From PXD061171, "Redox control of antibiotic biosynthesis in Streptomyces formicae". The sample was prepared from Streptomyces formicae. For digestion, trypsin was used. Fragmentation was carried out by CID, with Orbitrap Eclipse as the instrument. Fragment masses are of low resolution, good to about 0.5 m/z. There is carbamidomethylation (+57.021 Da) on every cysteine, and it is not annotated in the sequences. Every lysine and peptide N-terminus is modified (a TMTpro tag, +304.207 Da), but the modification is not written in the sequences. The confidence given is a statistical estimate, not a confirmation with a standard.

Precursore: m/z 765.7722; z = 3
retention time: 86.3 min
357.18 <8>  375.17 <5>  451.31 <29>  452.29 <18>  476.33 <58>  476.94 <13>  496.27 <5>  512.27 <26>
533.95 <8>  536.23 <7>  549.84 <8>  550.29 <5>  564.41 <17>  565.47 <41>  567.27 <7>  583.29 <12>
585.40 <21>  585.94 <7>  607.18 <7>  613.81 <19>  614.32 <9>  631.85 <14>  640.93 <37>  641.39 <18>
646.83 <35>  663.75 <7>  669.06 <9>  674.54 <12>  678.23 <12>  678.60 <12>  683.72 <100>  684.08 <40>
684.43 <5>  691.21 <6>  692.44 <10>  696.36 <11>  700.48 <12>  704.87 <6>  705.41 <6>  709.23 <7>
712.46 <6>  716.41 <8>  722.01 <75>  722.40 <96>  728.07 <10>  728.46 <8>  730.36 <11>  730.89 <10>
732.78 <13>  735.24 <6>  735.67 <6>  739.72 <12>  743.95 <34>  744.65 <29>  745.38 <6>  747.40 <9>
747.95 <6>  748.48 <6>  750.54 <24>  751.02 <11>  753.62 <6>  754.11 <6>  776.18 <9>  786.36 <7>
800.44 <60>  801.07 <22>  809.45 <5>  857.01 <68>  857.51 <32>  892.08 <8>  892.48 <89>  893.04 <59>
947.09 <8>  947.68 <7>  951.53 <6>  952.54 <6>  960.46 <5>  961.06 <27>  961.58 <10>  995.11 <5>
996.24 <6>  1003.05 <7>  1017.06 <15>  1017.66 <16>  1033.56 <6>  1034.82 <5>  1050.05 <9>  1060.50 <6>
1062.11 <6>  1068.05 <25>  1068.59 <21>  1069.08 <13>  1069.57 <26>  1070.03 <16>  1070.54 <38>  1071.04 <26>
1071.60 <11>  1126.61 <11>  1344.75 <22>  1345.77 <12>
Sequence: KVDFAGPYLLAHQDL (prob. 0.99)
Modified residues: only the fixed ones
Precursor error: +1.2 ppm
Bonds covered: 12 of 14
Assignments:
m/z 375.17: y3
m/z 512.27: y4
m/z 583.29: y5
m/z 696.36: y6
m/z 809.45: y7
m/z 1069.57: y9
m/z 1126.61: y10
m/z 1344.75: y12
m/z 730.36: y13^2
m/z 951.53: b3
m/z 476.33: b3^2
m/z 549.84: b4^2
m/z 585.40: b5^2
m/z 613.81: b6^2
m/z 743.95: b8^2
m/z 800.44: b9^2
m/z 857.01: b10^2
m/z 892.48: b11^2
m/z 961.06: b12^2
m/z 641.39: b12^3
m/z 683.72: b13^3
m/z 722.40: b14^3
m/z 357.18: y3-H2O
m/z 1345.77: y12 iso1